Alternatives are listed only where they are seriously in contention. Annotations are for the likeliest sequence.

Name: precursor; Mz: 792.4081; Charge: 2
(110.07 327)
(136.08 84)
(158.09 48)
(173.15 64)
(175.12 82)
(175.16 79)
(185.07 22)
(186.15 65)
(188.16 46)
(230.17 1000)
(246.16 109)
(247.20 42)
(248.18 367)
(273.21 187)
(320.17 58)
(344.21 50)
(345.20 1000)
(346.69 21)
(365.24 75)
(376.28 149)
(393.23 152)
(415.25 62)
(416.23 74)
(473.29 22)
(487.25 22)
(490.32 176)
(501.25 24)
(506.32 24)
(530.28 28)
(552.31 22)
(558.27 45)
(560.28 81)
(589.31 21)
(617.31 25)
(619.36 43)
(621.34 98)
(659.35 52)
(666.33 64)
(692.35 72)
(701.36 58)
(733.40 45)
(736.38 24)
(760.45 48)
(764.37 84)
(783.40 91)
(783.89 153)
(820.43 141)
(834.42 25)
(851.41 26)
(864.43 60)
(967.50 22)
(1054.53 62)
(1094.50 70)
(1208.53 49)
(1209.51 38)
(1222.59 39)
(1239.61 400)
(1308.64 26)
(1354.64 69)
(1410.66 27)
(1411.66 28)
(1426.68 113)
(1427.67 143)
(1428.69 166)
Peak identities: {"tag ion": 230.17, "b1": 345.20, "y9": 1239.61, "y2": 490.32, "precursor-NH3++": 783.89, "y1": 376.28, "y5": 820.43, "precursor-H2O++": 783.40, "b5": 764.37, "b2": 416.23, "b8": 1094.50, "y7": 1054.53, "b9": 1208.53, "y4": 733.40, "y3": 619.36, "y9-NH3": 1222.59, "b3": 530.28, "b6": 851.41, "b4": 617.31, "a5": 736.38, "y2-NH3": 473.29, "y6": 967.50, "a4": 589.31}
Best candidate: (+229.16)-N(+0.98)ANSFSNENK(+229.16)
Assignment confidence: secure, 98%
Modifications: a TMT 6/10/11-plex tag on the N-terminus, deamidation on N1 and a TMT 6/10/11-plex tag on K10
Elemental formula: C61[13C]8H108N16[15N]2O24
Precursor error: +1.5 ppm
Share of listed intensity explained: 54%
Bonds covered: 9 of 9
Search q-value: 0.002
From protein: Uncharacterized protein (PF3D7_1014900, Q8IJP6)
Taxon: Plasmodium falciparum
Neutral mass: 1582.802 Da

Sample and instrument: In terms of species, the sample is from Plasmodium falciparum. Experimental condition: material: schizont-infected erythrocytes; genotype: PfAIP-2xFKBP-GFP with mCherry-FRB-BirA* ligase; extract: streptavidin enrichment of biotinylated proteins; method: TMT labelling, nanoLC-MS/MS Q Exactive Plus, positive DDA; mixed samples: rapalog-treated and untreated. The sample was digested using trypsin.